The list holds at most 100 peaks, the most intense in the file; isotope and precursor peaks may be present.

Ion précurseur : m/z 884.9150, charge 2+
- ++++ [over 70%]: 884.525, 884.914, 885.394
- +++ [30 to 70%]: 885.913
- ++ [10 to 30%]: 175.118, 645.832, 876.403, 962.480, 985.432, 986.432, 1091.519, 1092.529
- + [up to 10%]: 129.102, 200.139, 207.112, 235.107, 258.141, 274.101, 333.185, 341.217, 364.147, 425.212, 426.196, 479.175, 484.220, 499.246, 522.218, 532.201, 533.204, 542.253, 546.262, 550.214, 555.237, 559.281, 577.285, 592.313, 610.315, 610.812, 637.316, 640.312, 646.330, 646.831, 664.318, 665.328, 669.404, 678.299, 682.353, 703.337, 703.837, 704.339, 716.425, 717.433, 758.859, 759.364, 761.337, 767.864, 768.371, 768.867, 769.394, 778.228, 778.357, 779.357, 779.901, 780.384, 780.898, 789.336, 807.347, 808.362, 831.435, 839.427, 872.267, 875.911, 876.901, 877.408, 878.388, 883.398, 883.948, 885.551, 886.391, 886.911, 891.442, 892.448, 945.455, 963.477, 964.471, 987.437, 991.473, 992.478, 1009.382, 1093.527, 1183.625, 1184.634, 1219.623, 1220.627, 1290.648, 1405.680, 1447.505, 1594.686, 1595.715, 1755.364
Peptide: SFEDAKEALNSC(cam)NKR
Chance of being right: 99%
Modified residues: carbamidomethylation on C12
Molecular formula: C72H117N23O27S
Precursor mass error: -3.1 ppm
Matched intensity: 52%
Backbone bonds with an ion: 11 of 14
Order not fixed by the main ion series: S1-F2, C12-K14
Ion assignments: 175.12 y1, 200.14 int AK, 207.11 a2, 235.11 b2, 258.14 int KE, 364.15 b3, 479.18 b4, 522.22 a5, 532.20 b5-H2O, 533.20 b5-H2O iso1, 546.26 y9 2+, 550.21 b5, 577.29 y4, 610.32 y10 2+, 610.81 y10 2+ iso1, 637.32 y11-NH3 2+, 645.83 y11 2+, 646.33 y11 2+ iso1, 646.83 y11 2+ iso2, 664.32 y5, 678.30 b6, 703.34 y12 2+, 703.84 y12 2+ iso1, 704.34 y12 2+ iso2, 758.86 y13-H2O 2+, 759.36 y13-H2O 2+ iso1, 761.34 y6-NH3, 767.86 y13 2+, 768.37 y13 2+ iso1, 768.87 y13 2+ iso2, 778.36 y6, 779.36 a7, 789.34 b7-H2O, 807.35 b7, 875.91 parent-H2O 2+, 876.40 parent-NH3 2+, 876.90 parent-NH3 2+ iso1, 877.41 parent-NH3 2+ iso2, 878.39 b8, 884.91 parent 2+, 891.44 y7, 892.45 y7 iso1, 945.46 y8-NH3, 962.48 y8, 963.48 a9, 991.47 b9, 992.48 b9 iso1, 1091.52 y9, 1092.53 y9 iso1, 1093.53 y9 iso2, 1219.62 y10, 1220.63 y10 iso1, 1290.65 y11, 1405.68 y12, 1594.69 b14

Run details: This one is from Homo sapiens. Conditions of this sample: strain: K562; treatment: none (nuclear proteome); extract: nuclear extract, FASP digest; method: label-free, UPS2 spike-in. Fragmentation technique: HCD.